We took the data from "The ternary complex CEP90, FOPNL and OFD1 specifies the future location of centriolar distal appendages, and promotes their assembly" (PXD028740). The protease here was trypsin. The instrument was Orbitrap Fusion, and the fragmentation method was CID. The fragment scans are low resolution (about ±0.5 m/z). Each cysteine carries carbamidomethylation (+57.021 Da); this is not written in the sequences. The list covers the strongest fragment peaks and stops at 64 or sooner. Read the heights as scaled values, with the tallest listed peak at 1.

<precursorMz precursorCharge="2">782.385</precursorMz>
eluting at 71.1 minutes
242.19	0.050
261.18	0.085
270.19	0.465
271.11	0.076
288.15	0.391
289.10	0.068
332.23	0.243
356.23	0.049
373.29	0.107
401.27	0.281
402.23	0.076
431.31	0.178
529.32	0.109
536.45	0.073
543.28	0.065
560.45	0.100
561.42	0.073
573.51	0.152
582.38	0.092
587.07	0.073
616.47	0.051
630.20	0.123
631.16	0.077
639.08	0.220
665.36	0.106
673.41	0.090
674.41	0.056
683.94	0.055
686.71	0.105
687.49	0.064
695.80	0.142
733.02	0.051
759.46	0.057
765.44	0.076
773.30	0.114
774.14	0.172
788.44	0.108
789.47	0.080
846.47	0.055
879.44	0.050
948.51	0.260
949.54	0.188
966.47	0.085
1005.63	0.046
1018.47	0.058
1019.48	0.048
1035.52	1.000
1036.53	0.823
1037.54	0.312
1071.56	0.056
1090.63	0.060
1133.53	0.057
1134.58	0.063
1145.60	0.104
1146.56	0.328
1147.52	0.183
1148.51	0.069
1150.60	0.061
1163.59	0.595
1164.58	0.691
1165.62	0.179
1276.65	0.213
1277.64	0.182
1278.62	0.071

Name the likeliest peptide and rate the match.
  SSLLQSCDLEVANK (prob. 99%)

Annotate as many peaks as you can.
y2	261.18
y3	332.23
y4	431.31
y5	560.45
y6	673.41
y7	788.44
y8	948.51
y9	1035.52
y10	1163.59
y10 2+	582.38
y11	1276.65
y11 2+	639.08
b3	288.15
b4	401.27
b5	529.32
b6	616.47
b10	1133.53
y5-NH3	543.28
y9-NH3	1018.47
y10-H2O	1145.60
y10-NH3	1146.56
y10-H2O 2+	573.51
b3-H2O	270.19
b7-NH3	759.46
a4	373.29
p-H2O 2+	773.30
b4 M+1	402.23
y8 M+1	949.54
y9 M+1	1036.53
y10-NH3 M+1	1147.52
y11 M+1	1277.64